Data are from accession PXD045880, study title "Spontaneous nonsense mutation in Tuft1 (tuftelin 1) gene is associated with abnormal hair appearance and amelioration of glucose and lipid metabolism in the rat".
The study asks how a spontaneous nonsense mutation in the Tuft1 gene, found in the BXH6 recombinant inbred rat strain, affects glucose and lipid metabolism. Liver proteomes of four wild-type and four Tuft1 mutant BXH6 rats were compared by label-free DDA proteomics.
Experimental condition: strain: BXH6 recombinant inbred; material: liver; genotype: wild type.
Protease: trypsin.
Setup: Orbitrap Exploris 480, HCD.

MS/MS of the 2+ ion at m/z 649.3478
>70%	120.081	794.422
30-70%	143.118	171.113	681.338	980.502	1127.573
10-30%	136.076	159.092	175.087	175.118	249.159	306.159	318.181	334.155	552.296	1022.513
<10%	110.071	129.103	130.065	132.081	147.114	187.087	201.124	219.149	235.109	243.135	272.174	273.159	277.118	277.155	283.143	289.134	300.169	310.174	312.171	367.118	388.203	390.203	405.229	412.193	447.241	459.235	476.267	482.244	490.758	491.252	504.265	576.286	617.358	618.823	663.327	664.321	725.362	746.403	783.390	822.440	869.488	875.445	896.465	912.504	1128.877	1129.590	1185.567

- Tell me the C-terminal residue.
  Arginine, i.e. R.

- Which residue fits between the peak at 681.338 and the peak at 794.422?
  The separation is 113.084, consistent with leucine or isoleucine (L/I) at residue mass 113.084.

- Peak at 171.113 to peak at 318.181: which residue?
  A difference of 147.068 is observed; it matches phenylalanine (F), residue mass 147.068.

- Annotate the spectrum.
  175.118 → y1 +R
306.159 → y2 +M
405.229 → y3 +V
552.296 → y4 +F
681.338 → y5 +E
794.422 → y6 +I
980.502 → y7 +W
490.758 → y7^2+
1127.573 → y8 +F
171.113 → b2 +AV
318.181 → b3 +F
504.265 → b4 +W
289.134 → y2-NH3
388.203 → y3-NH3
663.327 → y5-H2O
482.244 → y7-NH3^2+
300.169 → b3-H2O
875.445 → b7-H2O
143.118 → a2
476.267 → a4
243.135 → internal-IE
277.118 → internal-EF
334.155 → internal-FW
390.203 → internal-IEF
447.241 → internal-FWI
576.286 → internal-FWIE
120.081 → immonium F
159.092 → immonium W

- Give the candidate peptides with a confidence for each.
  AVFWIEFVMR (confidence 99%)

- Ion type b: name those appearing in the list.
  b2, b3 and b4.